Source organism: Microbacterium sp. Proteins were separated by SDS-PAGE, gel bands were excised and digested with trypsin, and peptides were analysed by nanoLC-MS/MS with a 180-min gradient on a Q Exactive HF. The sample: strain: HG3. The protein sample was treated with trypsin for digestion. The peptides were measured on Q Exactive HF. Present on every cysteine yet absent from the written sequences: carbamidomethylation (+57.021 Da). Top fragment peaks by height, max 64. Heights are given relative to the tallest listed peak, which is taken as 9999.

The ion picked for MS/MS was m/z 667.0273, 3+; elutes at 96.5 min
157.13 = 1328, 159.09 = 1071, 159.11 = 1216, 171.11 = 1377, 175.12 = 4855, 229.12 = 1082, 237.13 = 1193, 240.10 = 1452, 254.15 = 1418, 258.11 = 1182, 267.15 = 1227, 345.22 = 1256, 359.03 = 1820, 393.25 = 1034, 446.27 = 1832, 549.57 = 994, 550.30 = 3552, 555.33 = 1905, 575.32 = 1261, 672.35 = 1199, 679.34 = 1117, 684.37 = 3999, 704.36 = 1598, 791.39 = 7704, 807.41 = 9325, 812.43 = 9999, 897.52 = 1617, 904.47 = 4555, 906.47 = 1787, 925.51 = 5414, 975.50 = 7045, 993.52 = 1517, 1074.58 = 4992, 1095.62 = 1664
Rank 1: RIDAVEQIVALSEETGIR 0.90
Formula: C85H147N25O30; Theoretical neutral mass: 1998.0746 Da; Backbone bonds with an ion: 12 of 17; Neutral mass: 1998.060 Da
Identified fragments: 171.11 -> int(AV), 175.12 -> y1, 229.12 -> int(ID), 240.10 -> int(EQ-H2O), 258.11 -> int(EQ), 345.22 -> y3, 446.27 -> y4, 555.33 -> b5, 575.32 -> y5, 684.37 -> b6, 704.36 -> y6, 791.39 -> y7, 812.43 -> b7, 897.52 -> a8, 904.47 -> y8, 925.51 -> b8, 975.50 -> y9, 1074.58 -> y10, 1095.62 -> b10
Likely co-fragmented peptide: HVELAEQVVSVGEEVFVK/3 at m/z 666.69, with 237.13 -> b2, 550.30 -> b5, 679.34 -> b6, 906.47 -> b8, 993.52 -> y9